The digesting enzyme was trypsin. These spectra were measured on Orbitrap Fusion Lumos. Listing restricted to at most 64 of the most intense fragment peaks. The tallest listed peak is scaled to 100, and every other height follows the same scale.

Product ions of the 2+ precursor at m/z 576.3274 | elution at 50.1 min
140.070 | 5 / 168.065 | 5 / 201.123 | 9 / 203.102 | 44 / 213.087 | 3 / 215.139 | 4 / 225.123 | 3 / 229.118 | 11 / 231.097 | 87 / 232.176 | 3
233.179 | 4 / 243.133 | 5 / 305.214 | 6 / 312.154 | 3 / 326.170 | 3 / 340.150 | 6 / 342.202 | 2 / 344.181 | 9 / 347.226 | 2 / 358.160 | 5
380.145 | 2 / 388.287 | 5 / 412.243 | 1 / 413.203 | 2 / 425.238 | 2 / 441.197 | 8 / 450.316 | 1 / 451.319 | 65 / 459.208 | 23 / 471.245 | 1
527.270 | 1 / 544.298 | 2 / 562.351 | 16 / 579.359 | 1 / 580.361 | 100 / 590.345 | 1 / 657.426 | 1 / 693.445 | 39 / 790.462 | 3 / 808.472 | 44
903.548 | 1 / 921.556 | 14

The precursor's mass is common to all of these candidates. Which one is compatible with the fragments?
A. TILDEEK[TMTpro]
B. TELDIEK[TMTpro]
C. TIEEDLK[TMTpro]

(B)
Ion types: b and y; matched: 3 for A, 8 for B and 4 for C.

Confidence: 0.99
Fragment assignments: 451.32 [y1 +K[TMTpro]] | 580.36 [y2 +E] | 693.45 [y3 +I] | 808.47 [y4 +D] | 921.56 [y5 +L] | 231.10 [b2 +TE] | 344.18 [b3 +L] | 459.21 [b4 +D] | 562.35 [y2-18] | 790.46 [y4-18] | 903.55 [y5-18] | 213.09 [b2-18] | 326.17 [b3-18] | 441.20 [b4-18] | 203.10 [a2] | 201.12 [internal LD-28] | 215.14 [internal EL-28] | 225.12 [internal EL-18] | 229.12 [internal LD] | 243.13 [internal EL] | 340.15 [internal ELD-18] | 342.20 [internal LDI] | 358.16 [internal ELD] | 471.25 [internal ELDI] | 305.21 [tag ion]